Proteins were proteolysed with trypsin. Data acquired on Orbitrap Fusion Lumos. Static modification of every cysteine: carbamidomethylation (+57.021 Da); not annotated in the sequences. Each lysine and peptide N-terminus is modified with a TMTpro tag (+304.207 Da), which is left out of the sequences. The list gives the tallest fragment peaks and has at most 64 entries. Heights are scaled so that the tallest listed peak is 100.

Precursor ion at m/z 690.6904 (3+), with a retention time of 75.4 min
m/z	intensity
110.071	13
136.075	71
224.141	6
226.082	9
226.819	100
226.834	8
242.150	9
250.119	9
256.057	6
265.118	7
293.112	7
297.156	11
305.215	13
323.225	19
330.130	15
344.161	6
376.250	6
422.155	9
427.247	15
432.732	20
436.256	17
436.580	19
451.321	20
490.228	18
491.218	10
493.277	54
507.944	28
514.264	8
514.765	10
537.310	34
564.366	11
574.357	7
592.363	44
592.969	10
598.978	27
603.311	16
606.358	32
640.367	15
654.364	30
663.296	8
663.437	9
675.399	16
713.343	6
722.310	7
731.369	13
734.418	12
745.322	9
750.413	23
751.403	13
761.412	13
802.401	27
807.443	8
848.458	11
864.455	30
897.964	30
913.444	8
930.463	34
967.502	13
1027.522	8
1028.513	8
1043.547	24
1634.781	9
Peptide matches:
#1 M(ox)GLQNYLQAQIREEG	99%
Mods: oxidation on M1
Chemical formula: C82[13C]7H145N23[15N]2O29S
Error: -2.1 ppm
Cleavages seen: 8 of 14
Measured neutral mass: 2069.049 Da
Fragment assignments: {"imm(Y)": 136.075, "y_8": 930.463, "b_5": 864.455, "y_7": 802.401, "y_9": 1043.547, "b_4": 750.413, "y_4": 490.228, "y_5": 603.311, "y_6": 731.369, "cleaved tag": 305.215, "b_6": 1027.522, "y_8-NH3": 913.444}